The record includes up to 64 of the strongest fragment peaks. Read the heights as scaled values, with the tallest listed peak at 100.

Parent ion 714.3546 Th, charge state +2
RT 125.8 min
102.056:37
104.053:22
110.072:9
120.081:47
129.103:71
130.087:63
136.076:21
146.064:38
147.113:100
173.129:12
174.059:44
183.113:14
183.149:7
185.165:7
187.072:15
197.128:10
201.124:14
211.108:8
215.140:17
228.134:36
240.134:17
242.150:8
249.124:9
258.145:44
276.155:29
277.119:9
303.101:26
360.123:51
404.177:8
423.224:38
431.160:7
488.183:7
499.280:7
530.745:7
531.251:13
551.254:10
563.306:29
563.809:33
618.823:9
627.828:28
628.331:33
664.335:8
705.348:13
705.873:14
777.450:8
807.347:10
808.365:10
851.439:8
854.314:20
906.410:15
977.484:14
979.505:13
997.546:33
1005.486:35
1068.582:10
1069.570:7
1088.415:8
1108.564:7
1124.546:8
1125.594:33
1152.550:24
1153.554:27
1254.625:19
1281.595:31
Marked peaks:
immonium E	102.056
immonium M	104.053
immonium F	120.081
y1-H2O	129.103
y1-NH3	130.087
immonium Y	136.076
a1	146.064
y1	147.113
b1	174.059
int(EG)	187.072
int(FE-CO)	249.124
y2-H2O	258.145
y2	276.155
int(FE)	277.119
b2	303.101
b3	360.123
b7²⁺	404.177
y3	423.224
b4	431.160
b5	488.183
y8²⁺	499.280
y10²⁺	563.306
y10²⁺ M+1	563.809
y11-H2O²⁺	618.823
y11²⁺	627.828
y11²⁺ M+1	628.331
parent-H2O²⁺	705.348
b7	807.347
b8	906.410
a9	977.484
y8	997.546
b9	1005.486
y9	1068.582
b10	1152.550
b10 M+1	1153.554
b11	1281.595
Candidate peptides:
- (+42.01)-MEGAGYRVVFEK	0.99
Intensity explained: 75%
From protein: TBC1 domain family member 17 (TBC1D17, Q9HA65)
Measured neutral mass: 1426.695 Da
Order not fixed by the main ion series: Y6-R7

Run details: Organism: Homo sapiens. Sample details: method: Q Exactive, LC-MS/MS. Cleaved with trypsin. The method of fragmentation was HCD.